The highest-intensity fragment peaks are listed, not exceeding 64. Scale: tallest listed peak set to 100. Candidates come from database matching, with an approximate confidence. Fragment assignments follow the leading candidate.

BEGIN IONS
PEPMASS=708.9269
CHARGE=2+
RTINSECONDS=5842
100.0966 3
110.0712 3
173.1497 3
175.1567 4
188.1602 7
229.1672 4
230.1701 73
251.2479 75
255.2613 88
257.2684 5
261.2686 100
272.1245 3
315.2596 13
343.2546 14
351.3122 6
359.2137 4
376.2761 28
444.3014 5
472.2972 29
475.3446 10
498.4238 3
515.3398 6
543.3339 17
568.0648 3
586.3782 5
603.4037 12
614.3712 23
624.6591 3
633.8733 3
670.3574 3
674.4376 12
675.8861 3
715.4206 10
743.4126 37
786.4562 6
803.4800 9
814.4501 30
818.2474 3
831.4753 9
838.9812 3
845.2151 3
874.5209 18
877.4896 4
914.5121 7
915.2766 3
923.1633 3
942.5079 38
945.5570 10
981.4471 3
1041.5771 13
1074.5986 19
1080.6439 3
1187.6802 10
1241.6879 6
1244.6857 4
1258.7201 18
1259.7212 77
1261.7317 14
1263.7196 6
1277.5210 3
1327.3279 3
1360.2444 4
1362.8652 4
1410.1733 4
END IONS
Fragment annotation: 376.28 -> y1 | 475.34 -> y2 | 603.40 -> y3 | 674.44 -> y4 | 803.48 -> y5 | 874.52 -> y6 | 945.56 -> y7 | 1074.60 -> y8 | 343.25 -> b1 | 472.30 -> b2 | 543.33 -> b3 | 614.37 -> b4 | 743.41 -> b5 | 814.45 -> b6 | 942.51 -> b7 | 1041.58 -> b8 | 586.38 -> y3-NH3 | 786.46 -> y5-NH3 | 315.26 -> a1 | 444.30 -> a2 | 515.34 -> a3 | 715.42 -> a5 | 914.51 -> a7 | 272.12 -> internal EAA | 230.17 -> tag ion
Top hit: [+229.1629]-LEAAEAQVK[+229.1629], very strong
Modifications: a TMT 6/10/11-plex tag on the N-terminus and a TMT 6/10/11-plex tag on K9; Formula: C57[13C]8H111N13[15N]2O19; Error: +0.2 ppm; Bond coverage: 8 of 8; Precursor neutral mass: 1415.839 Da

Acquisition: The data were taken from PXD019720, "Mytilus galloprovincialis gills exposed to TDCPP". Material from Mytilus galloprovincialis was analysed. The proteins were cleaved with trypsin. The spectra were recorded on LTQ Orbitrap Elite.